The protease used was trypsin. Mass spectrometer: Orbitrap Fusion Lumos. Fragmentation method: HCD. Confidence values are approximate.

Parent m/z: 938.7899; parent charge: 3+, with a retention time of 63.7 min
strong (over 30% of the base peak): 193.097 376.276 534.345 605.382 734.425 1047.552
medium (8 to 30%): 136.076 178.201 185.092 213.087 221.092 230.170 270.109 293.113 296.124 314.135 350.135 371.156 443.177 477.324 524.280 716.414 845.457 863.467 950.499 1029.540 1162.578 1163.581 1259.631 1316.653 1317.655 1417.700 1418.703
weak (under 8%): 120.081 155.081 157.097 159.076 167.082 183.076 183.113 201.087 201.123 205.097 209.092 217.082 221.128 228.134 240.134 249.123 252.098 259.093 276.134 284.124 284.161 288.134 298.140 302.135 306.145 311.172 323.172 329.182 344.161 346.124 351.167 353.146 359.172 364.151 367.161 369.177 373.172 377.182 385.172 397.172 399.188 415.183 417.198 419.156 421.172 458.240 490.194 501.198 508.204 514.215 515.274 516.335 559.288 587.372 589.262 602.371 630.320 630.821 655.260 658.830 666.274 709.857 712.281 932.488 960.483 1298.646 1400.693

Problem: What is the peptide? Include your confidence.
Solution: GYEASVDSLTFGAVTGPDPSEEAGTK(tmt)
Certainty: near certain, 99%
Could also be: nothing close

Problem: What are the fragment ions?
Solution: 120.08 imm. F; 136.08 imm. Y; 155.08 internal GP; 157.10 internal PS-CO; 159.08 internal AS; 167.08 internal PS-H2O; 183.08 internal EA-H2O; 183.11 internal SL-H2O; 185.09 internal PS; 193.10 a2; 201.09 internal EA; 201.12 internal SL; 205.10 internal FG; 213.09 internal PD; 217.08 internal SE; 221.09 b2; 221.13 internal TF-CO; 228.13 internal GAV; 230.17 intact tag; 249.12 internal TF; 259.09 internal EE; 270.11 internal GPD; 276.13 internal FGA; 284.12 internal SVD-H2O; 288.13 internal TFG-H2O; 293.11 internal YE; 296.12 internal PSE-H2O; 302.14 internal SVD; 306.15 internal TFG; 314.14 internal PSE; 329.18 internal GAVT; 346.12 internal SEE; 350.14 b3; 364.15 internal YEA; 367.16 internal GPDP; 371.16 internal TGPD; 373.17 internal ASVD; 376.28 y1; 377.18 internal TFGA; 397.17 internal PDPS; 417.20 internal DSLT; 421.17 b4; 443.18 internal PSEE; 477.32 y2; 490.19 b5-H2O; 508.20 b5; 514.22 internal PSEEA; 515.27 y8-H2O^2; 516.34 y3-H2O; 524.28 y8^2; 534.35 y3; 587.37 y4-H2O; 589.26 b6-H2O; 605.38 y4; 630.32 y10^2; 630.82 y10^2 M+1; 655.26 internal PDPSEE; 658.83 y11^2; 716.41 y5-H2O; 734.43 y5; 845.46 y6-H2O; 863.47 y6; 932.49 y7-H2O; 950.50 y7; 1029.54 y8-H2O; 1047.55 y8; 1162.58 y9; 1163.58 y9 M+1; 1259.63 y10; 1298.65 y11-H2O; 1316.65 y11; 1317.66 y11 M+1; 1417.70 y12; 1418.70 y12 M+1

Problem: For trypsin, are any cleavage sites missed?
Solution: None were missed.